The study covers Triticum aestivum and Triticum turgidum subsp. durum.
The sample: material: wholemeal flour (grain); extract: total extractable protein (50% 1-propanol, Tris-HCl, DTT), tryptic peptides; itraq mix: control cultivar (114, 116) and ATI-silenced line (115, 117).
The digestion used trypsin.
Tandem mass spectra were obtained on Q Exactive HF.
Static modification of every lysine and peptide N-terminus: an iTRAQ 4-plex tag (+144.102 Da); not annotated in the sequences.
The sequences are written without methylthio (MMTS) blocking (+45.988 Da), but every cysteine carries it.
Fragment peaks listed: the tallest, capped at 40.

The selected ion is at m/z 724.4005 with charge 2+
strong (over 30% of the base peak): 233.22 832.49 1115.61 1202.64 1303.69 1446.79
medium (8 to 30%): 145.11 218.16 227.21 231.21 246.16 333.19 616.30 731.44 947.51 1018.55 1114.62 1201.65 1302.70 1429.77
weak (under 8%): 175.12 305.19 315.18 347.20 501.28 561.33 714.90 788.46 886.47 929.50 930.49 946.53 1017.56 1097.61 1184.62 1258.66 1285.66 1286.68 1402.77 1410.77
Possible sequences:
1. TSPAN(+0.98)TGLTLATR: high
Modifications: deamidation on N5
Chemical formula: C58[13C]3H106N17[15N]O22
Theoretical neutral mass: 1446.7800 Da
Error: +4.4 ppm
Explained intensity: 43%
Cleavages seen: 9 of 12
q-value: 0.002
Measured neutral mass: 1446.786 Da
Order taken from the database: G7-L8, T9-L10, A11-T12
Marked peaks:
- 175.12: y1
- 347.20: y3
- 561.33: y5
- 731.44: y7
- 832.49: y8
- 947.51: y9
- 1018.55: y10
- 1115.61: y11
- 1202.64: y12
- 246.16: b1
- 333.19: b2
- 501.28: b4
- 616.30: b5
- 929.50: y9-H2O
- 930.49: y9-NH3
- 1184.62: y12-H2O
- 315.18: b2-H2O
- 218.16: a1
- 305.19: a2
- 145.11: intact tag